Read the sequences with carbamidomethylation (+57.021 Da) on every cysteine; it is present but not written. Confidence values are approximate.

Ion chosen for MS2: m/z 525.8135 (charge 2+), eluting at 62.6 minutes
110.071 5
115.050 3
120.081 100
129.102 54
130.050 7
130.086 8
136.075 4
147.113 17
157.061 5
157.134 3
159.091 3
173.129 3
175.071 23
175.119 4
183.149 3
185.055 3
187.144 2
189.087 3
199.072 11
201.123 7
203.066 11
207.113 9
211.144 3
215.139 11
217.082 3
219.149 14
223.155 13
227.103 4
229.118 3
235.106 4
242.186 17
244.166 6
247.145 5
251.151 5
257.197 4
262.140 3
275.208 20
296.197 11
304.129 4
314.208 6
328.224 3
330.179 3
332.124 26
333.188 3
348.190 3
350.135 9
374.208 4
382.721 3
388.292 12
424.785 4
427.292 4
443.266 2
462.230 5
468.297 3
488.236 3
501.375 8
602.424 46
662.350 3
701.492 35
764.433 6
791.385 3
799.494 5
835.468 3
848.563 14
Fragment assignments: {"y1": 147.11, "y2": 275.21, "y3": 388.29, "y4": 501.38, "y5": 602.42, "y6": 701.49, "y7": 848.56, "y7(2+)": 424.79, "y8(2+)": 468.30, "b2": 203.07, "b3": 350.14, "y1-H2O": 129.10, "y1-NH3": 130.09, "y2-H2O": 257.20, "b2-H2O": 185.06, "b3-H2O": 332.12, "a2": 175.07, "int(VT-CO)": 173.13, "int(TL-CO)": 187.14, "int(VT)": 201.12, "int(SF-CO)": 207.11, "int(TL)": 215.14, "int(FV-CO)": 219.15, "int(SF)": 235.11, "int(LK)": 242.19, "int(FV)": 247.15, "int(VTL-H2O)": 296.20, "int(VTL)": 314.21, "int(TLL)": 328.22, "int(FVT-H2O)": 330.18, "int(FVT)": 348.19, "int(VTLL)": 427.29, "immonium F": 120.08}
Top hit: DSFVTLLKK
Confidence: 99%
Modified residues: none; Elemental formula: C49H83N11O14; Theoretical neutral mass: 1049.6121 Da; Precursor neutral mass: 1049.612 Da

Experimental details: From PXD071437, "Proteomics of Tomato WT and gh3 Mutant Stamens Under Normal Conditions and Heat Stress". The specimen is from Solanum lycopersicum. Sample conditions: strain: Micro-Tom; material: stamens from 10 mm floral buds. The protein sample was treated with trypsin for digestion. Tandem mass spectra were obtained on Q Exactive.